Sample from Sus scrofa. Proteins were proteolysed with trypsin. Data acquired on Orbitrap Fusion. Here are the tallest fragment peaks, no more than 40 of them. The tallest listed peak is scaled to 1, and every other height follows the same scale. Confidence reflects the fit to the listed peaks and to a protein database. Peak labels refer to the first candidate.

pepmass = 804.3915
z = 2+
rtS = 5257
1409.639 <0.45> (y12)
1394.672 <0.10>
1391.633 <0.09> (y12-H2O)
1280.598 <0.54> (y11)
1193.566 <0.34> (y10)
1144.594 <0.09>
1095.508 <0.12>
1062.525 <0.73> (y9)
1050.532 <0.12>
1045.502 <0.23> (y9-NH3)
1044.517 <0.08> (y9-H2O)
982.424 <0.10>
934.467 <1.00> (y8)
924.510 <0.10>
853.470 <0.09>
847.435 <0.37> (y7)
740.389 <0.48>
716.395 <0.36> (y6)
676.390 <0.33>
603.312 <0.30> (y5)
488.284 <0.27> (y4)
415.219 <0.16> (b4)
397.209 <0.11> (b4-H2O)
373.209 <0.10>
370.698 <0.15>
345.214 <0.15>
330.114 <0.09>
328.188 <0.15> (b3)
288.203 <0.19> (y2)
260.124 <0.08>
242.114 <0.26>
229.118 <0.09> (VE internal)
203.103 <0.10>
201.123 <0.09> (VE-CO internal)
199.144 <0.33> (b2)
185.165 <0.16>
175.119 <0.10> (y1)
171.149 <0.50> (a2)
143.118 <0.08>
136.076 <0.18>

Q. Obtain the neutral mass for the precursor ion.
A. By the relation M = (m/z − 1.00728) × 2, M is 1606.768 Da.

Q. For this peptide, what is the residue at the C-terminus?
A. It is arginine (R).

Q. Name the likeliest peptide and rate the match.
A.
1. VVESMQSMLDAEIR (99%)
Another precursor seems to contribute: TTGIVLDSGDGVTHNVPIYEGYALPHAIM[Oxidation]R (4+), giving b2 203.103, b3 260.124, b4 373.209, y6 740.389, y7 853.470, y8 924.510, y10 1144.594